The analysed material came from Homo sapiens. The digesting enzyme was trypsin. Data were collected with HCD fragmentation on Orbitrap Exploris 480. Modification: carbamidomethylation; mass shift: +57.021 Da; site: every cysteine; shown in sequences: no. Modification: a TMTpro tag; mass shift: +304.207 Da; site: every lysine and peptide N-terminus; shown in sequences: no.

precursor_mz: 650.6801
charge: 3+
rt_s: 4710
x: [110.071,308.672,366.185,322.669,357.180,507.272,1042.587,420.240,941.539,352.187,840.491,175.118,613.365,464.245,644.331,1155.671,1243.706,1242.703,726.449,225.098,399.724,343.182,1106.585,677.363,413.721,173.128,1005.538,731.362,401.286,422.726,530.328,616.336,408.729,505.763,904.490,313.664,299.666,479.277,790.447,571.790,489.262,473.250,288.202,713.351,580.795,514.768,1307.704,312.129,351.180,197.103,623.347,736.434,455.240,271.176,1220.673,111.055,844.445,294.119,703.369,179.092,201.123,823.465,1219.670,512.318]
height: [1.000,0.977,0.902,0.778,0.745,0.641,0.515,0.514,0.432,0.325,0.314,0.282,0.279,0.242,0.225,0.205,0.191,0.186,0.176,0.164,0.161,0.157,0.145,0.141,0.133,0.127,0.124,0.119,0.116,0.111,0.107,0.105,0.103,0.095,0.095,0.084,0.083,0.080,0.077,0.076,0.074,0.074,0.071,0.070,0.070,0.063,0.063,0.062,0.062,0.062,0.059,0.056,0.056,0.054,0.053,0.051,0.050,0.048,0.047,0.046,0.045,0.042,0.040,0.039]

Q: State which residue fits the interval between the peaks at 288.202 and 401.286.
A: The gap amounts to 113.084; the matching residue is leucine or isoleucine (L/I) at residue mass 113.084.

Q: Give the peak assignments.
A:
ion	m/z
y1 +R	175.118
y2 +L	288.202
y3 +I	401.286
y4 +E	530.328
y5 +M[Oxidation]	677.363
y6 +I	790.447
y7 +N	904.490
y8 +T	1005.538
y9 +T	1106.585
y10 +L	1219.670
b1 +D	420.240
b2 +S	507.272
b3 +H	644.331
b3²⁺	322.669
b4 +S	731.362
b4²⁺	366.185
b5 +L	844.445
b5²⁺	422.726
b6²⁺ +T	473.250
b8²⁺ +TN	580.795
y2-NH3	271.176
y4-H2O	512.318
y5-CH4SO	613.365
y6-CH4SO	726.449
y7-CH4SO	840.491
y8-CH4SO	941.539
y9-CH4SO	1042.587
y10-CH4SO	1155.671
y11-CH4SO	1242.703
b2-H2O	489.262
b3-H2O²⁺	313.664
b4-H2O	713.351
b4-H2O²⁺	357.180
b5-H2O²⁺	413.721
b6-H2O²⁺	464.245
b7-H2O²⁺	514.768
b8-H2O²⁺	571.790
a2	479.277
a3	616.336
a4	703.369
int(SL-CO)	173.128
int(SH-CO)	197.103
int(SL)	201.123
int(SH)	225.098
int(SHS-H2O)	294.119
int(SHS)	312.129
Imm-H	110.071
y10 isotope	1220.673
y11-CH4SO isotope	1243.706

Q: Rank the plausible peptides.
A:
1) DSHSLTTNIM[Oxidation]EILR (prob. 99%)

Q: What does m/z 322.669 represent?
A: The peak at m/z 322.669 belongs to b3²⁺, i.e. the first 3 residues (DSH), charge 2+.

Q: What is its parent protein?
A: Fibrinogen alpha chain (FGA, P02671), residues 101 to 114.

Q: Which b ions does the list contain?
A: b1, b2, b3, b4, b5, b6 and b8.

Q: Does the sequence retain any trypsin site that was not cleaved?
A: No site was missed.